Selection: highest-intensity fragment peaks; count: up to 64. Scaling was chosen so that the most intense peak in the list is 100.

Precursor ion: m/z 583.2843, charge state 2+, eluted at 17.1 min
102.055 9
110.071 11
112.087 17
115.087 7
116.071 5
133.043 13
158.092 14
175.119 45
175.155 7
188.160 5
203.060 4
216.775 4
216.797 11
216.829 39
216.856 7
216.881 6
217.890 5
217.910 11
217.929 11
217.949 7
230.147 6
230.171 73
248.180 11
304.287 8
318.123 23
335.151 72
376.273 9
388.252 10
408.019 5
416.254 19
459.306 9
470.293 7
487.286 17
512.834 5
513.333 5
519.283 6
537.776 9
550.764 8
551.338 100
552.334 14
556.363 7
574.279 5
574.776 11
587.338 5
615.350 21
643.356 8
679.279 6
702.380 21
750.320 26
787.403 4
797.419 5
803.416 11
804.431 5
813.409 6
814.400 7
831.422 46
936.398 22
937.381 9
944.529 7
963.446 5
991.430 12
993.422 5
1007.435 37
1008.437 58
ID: (tmt)-WAQSEC(cam)R
Match probability: 99%
Close rivals: n/a
Theoretical neutral mass: 1164.5549 Da; Share of listed intensity explained: 46%; Backbone bonds with an ion: 6 of 6; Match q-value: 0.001; Taxon: Rattus norvegicus; Neutral mass: 1164.554 Da
Identified fragments: 175.12 is y1 | 335.15 is y2 | 679.28 is y5 | 750.32 is y6 | 416.25 is b1 | 487.29 is b2 | 615.35 is b3 | 702.38 is b4 | 831.42 is b5 | 158.09 is y1-NH3 | 318.12 is y2-NH3 | 813.41 is b5-H2O | 814.40 is b5-NH3 | 388.25 is a1 | 574.28 is precursor-H2O++ | 574.78 is precursor-NH3++ | 102.06 is Imm-E | 112.09 is Imm-R-NH3 | 133.04 is Imm-C(cam) | 230.17 is cleaved tag

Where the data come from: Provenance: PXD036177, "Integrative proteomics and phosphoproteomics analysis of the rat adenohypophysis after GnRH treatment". The sample is from Rattus norvegicus. Recorded for this sample: material: adenohypophysis; multiplexed conditions: negative control and GnRH (gonadorelin) treated. Protease: trypsin. Measured on Q Exactive HF (HCD).